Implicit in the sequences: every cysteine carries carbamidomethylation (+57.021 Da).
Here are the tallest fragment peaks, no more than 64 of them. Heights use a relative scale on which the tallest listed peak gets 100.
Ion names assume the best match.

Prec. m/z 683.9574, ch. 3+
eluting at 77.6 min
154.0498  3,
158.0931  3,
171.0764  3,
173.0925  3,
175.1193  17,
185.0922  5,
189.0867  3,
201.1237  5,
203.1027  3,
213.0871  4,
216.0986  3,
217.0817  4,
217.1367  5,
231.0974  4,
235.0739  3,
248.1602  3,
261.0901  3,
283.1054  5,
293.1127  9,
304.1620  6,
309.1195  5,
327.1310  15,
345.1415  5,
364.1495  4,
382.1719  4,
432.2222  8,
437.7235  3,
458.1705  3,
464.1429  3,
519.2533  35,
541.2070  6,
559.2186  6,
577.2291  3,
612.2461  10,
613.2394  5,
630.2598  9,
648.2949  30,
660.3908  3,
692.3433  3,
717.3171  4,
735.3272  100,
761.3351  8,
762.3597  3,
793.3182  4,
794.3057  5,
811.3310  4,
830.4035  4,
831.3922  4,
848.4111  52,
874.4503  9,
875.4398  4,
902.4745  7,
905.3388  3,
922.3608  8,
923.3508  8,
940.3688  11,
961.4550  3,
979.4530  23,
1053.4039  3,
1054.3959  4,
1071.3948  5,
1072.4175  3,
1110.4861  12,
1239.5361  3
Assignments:
* 175.1193 = y1 +R
* 304.1620 = y2 +E
* 432.2222 = y3 +Q
* 519.2533 = y4 +S
* 648.2949 = y5 +E
* 735.3272 = y6 +S
* 848.4111 = y7 +L
* 979.4530 = y8 +M
* 1110.4861 = y9 +M
* 1239.5361 = y10 +E
* 231.0974 = b2 +ET
* 345.1415 = b3 +N
* 577.2291 = b5 +MT
* 811.3310 = b7 +AY
* 940.3688 = b8 +E
* 158.0931 = y1-NH3
* 717.3171 = y6-H2O
* 830.4035 = y7-H2O
* 831.3922 = y7-NH3
* 213.0871 = b2-H2O
* 327.1310 = b3-H2O
* 458.1705 = b4-H2O
* 559.2186 = b5-H2O
* 630.2598 = b6-H2O
* 793.3182 = b7-H2O
* 794.3057 = b7-NH3
* 922.3608 = b8-H2O
* 923.3508 = b8-NH3
* 1053.4039 = b9-H2O
* 1054.3959 = b9-NH3
* 203.1027 = a2
* 173.0925 = internal TA
* 189.0867 = internal SE-CO
* 201.1237 = internal LS
* 216.0986 = internal TN
* 217.0817 = internal SE
* 261.0901 = internal EM
* 293.1127 = internal YE
* 364.1495 = internal AYE
Peptide call: ETNMTAYEMMLSESQER
Estimated confidence: firm
Also possible: none close
Chemical formula: C82H132N22O33S3; Theoretical neutral mass: 2048.8489 Da; Precursor mass error: +0.7 ppm; Share of listed intensity explained: 79%; Bonds covered: 13 of 16; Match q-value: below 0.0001; Organism: Paracoccus denitrificans

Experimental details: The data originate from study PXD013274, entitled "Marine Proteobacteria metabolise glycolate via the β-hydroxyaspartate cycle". The sample comes from Paracoccus denitrificans PD1222. Sample conditions: strain: PD1222; material: cells; time: mid-exponential phase; extract: SDS lysate, tryptic peptides (SP3). Proteolysis was carried out with trypsin. Acquisition instrument: Q Exactive.